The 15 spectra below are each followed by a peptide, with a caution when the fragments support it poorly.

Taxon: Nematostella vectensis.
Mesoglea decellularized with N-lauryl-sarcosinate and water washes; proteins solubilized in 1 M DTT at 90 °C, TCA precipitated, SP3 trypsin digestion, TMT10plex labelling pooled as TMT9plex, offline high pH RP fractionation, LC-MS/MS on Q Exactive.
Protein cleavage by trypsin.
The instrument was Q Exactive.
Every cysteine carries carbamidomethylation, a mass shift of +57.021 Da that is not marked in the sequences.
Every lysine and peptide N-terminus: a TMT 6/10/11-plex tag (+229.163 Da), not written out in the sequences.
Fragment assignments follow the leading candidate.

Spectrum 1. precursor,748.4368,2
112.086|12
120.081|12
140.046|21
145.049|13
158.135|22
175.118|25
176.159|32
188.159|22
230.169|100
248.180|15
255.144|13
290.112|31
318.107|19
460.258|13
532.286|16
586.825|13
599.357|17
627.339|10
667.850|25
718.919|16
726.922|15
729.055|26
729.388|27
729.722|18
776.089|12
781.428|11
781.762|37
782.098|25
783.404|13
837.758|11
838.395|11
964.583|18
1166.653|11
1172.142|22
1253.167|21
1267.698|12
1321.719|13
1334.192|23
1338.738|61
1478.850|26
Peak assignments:
175.118,y1 +R
532.286,y4 +PYP
460.258,b2 +TE
964.583,b4 +FK
255.144,y2-NH3
112.086,Imm-R-NH3
120.081,Imm-F
230.169,intact tag
Top candidate: TEFKPYPR - 45%

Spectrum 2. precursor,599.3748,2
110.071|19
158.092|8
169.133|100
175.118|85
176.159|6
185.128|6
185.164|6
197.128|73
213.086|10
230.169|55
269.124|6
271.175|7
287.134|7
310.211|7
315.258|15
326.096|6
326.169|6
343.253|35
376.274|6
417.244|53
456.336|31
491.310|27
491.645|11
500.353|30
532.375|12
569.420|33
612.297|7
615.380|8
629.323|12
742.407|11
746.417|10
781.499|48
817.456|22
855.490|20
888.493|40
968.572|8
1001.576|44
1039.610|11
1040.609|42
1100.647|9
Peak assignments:
175.118,y1 +R
417.244,y3 +IE
629.323,y5 +PD
742.407,y6 +L
855.490,y7 +I
343.253,b1 +L
456.336,b2 +I
569.420,b3 +L
781.499,b5 +PD
158.092,y1-NH3
287.134,y2-NH3
612.297,y5-NH3
315.258,a1
326.169,internal-LPD
230.169,intact tag
Top candidate: LILPDIER - 85%
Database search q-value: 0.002
Organism: Nematostella vectensis

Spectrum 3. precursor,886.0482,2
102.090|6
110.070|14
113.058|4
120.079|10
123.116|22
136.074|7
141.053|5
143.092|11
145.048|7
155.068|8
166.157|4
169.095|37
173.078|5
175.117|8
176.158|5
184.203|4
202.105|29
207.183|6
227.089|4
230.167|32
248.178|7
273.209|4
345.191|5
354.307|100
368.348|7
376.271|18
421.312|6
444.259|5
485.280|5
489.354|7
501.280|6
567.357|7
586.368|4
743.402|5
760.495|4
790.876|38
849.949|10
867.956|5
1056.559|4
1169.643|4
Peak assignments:
376.271,y1 +K
489.354,y2 +I
345.191,b1 +D
444.259,b2 +V
501.280,b3 +G
743.402,b5 +IE
1056.559,b8 +LAE
1169.643,b9 +I
230.167,intact tag
Top candidate: DVGIELAEILIK - 90%
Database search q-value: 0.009
Organism: Nematostella vectensis

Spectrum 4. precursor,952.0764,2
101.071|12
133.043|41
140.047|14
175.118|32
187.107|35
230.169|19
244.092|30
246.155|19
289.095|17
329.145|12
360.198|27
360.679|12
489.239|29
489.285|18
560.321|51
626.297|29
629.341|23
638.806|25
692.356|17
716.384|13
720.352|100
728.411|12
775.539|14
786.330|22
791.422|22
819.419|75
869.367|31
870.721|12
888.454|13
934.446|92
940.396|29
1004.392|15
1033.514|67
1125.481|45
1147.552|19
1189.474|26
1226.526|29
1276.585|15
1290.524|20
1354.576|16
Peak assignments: none
Top candidate: not identified

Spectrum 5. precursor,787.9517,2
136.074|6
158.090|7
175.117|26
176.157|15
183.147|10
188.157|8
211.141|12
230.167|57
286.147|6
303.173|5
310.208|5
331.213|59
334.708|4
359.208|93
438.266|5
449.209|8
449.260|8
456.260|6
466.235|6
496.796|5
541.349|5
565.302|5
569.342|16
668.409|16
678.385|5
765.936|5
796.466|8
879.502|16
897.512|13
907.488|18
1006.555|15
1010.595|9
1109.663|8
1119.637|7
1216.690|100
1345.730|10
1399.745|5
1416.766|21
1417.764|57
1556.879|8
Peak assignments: none
Top candidate: unassigned

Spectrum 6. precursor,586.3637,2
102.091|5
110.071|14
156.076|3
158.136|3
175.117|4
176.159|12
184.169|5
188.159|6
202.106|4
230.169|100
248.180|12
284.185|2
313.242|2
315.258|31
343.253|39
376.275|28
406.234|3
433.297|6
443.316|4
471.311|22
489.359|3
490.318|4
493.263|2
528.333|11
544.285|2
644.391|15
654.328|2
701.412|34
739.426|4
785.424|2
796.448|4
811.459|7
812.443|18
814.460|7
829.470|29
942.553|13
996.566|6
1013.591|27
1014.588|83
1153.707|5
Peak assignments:
376.275,y1 +K
433.297,y2 +G
490.318,y3 +G
644.391,y5 +GP
701.412,y6 +G
829.470,y7 +Q
343.253,b1 +I
471.311,b2 +Q
528.333,b3 +G
739.426,b6 +GPG
796.448,b7 +G
812.443,y7-NH3
315.258,a1
443.316,a2
230.169,intact tag
Top candidate: IQGGPGGK - 85%
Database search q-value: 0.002
Organism: Nematostella vectensis

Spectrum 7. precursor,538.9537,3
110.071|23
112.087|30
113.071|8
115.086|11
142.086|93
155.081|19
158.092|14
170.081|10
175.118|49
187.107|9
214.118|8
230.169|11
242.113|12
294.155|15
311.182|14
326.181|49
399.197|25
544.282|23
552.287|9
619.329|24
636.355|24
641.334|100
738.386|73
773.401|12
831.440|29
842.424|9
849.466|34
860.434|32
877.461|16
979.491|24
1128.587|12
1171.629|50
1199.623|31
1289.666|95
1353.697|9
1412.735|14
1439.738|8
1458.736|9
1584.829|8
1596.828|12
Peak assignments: none
Top candidate: none found

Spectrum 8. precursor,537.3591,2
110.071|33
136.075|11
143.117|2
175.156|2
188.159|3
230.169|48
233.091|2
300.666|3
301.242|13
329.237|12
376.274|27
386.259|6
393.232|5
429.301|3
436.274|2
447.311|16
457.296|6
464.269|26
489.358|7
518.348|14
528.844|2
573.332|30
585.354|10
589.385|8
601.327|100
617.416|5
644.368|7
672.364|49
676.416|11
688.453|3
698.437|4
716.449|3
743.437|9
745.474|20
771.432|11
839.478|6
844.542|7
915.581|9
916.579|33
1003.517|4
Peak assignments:
376.274,y1 +K
489.358,y2 +L
617.416,y4 +AG
688.453,y5 +A
745.474,y6 +G
329.237,b1 +V
386.259,b2 +G
457.296,b3 +A
585.354,b5 +AG
698.437,b6 +L
301.242,a1
429.301,a3
528.844,precursor-NH3++
230.169,intact tag
Top candidate: VGAAGLK - 30%; GVAAGLK - 20%

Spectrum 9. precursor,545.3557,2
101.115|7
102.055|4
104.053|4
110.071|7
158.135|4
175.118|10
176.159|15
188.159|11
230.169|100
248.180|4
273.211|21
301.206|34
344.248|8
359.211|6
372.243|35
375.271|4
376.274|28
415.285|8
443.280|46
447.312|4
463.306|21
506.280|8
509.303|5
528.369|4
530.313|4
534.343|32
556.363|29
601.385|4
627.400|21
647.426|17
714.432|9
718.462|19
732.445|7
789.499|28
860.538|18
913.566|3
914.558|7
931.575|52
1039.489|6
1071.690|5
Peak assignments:
376.274,y1 +K
447.312,y2 +A
647.426,y4 +TV
718.462,y5 +A
789.499,y6 +A
301.206,b1 +A
372.243,b2 +A
443.280,b3 +A
714.432,b6 +TVA
528.369,y3-H2O
273.211,a1
344.248,a2
415.285,a3
230.169,intact tag
Top candidate: AAATVAK - 35%; AAAISAK - 15%; AAIASAK - 15%

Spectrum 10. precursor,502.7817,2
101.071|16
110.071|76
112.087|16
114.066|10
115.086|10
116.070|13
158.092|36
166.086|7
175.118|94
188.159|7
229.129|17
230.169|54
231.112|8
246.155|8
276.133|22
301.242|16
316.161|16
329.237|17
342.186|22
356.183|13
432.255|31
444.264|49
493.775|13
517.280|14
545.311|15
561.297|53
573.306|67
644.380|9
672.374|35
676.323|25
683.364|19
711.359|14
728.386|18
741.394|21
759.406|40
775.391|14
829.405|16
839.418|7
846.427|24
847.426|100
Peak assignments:
175.118,y1 +R
246.155,y2 +A
432.255,y4 +VS
561.297,y5 +E
676.323,y6 +D
329.237,b1 +V
444.264,b2 +D
573.306,b3 +E
672.374,b4 +V
759.406,b5 +S
158.092,y1-NH3
229.129,y2-NH3
316.161,y3-NH3
741.394,b5-H2O
301.242,a1
545.311,a3
644.380,a4
493.775,precursor-H2O++
112.087,Imm-R-NH3
230.169,intact tag
Top candidate: VDEVSAR - 90%
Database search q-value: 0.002
Organism: Nematostella vectensis

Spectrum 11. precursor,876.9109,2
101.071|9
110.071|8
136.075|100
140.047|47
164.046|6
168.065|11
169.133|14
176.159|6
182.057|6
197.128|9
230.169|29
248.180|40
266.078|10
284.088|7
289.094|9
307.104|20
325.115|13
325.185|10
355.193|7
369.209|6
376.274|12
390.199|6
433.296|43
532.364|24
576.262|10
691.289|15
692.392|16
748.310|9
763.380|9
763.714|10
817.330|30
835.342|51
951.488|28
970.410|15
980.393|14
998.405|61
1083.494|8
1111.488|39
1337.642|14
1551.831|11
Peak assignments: none
Top candidate: unassigned

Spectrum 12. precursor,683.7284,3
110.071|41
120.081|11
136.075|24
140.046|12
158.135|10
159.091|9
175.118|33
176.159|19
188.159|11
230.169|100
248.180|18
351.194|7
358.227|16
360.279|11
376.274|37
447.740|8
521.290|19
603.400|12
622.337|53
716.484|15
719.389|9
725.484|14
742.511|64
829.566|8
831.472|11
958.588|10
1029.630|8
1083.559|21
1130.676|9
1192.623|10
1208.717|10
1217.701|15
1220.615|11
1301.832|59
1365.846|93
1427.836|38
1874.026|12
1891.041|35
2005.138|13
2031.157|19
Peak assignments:
376.274,y1 +K
603.400,y3 +NI
716.484,y4 +L
829.566,y5 +L
358.227,b1 +Q
831.472,b6
1083.559,b8 +HD
1220.615,b9 +H
1192.623,a9
110.071,Imm-H
230.169,intact tag
Top candidate: QLTSATHDHLLNIK - 95%
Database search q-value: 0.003
Organism: Nematostella vectensis

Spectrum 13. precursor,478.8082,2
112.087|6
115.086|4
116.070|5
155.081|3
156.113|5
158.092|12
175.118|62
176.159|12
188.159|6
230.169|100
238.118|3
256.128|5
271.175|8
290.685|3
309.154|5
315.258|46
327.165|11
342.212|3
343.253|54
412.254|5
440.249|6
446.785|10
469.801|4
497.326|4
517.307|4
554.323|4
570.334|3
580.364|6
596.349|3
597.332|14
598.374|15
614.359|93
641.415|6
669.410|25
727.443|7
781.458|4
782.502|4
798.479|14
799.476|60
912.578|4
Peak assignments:
175.118,y1 +R
517.307,y5
614.359,y6 +P
343.253,b1 +I
497.326,b3 +PG
598.374,b4 +T
669.410,b5 +A
158.092,y1-NH3
271.175,y2-NH3
342.212,y3-NH3
596.349,y6-H2O
597.332,y6-NH3
580.364,b4-H2O
315.258,a1
641.415,a5
469.801,precursor-H2O++
155.081,internal-PG
238.118,internal-PGT-H2O
256.128,internal-PGT
327.165,internal-PGTA
440.249,internal-PGTAL
112.087,Imm-R-NH3
230.169,intact tag
Top candidate: IPGTALR - 95%
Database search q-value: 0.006
Organism: Nematostella vectensis

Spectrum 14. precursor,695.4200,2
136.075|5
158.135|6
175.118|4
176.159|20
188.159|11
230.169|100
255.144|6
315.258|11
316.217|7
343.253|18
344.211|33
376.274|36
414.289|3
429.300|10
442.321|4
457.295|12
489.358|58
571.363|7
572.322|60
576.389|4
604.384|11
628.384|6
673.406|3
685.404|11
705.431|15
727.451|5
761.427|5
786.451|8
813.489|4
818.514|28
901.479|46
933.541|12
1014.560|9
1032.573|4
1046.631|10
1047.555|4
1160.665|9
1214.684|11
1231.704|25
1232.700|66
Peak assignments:
376.274,y1 +K
489.358,y2 +L
604.384,y3 +D
705.431,y4 +T
818.514,y5 +L
933.541,y6 +D
1046.631,y7 +L
344.211,b1 +N
457.295,b2 +L
572.322,b3 +D
685.404,b4 +L
786.451,b5 +T
901.479,b6 +D
1014.560,b7 +L
316.217,a1
429.300,a2
230.169,intact tag
Top candidate: NLDLTDLK - 99%
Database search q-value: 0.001
Organism: Nematostella vectensis

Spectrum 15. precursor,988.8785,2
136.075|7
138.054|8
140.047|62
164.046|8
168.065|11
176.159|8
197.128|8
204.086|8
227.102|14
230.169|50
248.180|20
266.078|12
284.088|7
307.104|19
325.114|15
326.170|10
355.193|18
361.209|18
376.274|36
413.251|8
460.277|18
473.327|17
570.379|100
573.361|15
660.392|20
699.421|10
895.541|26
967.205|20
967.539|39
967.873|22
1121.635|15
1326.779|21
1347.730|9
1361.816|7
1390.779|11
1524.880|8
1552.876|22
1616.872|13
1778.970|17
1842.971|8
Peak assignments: none
Top candidate: none found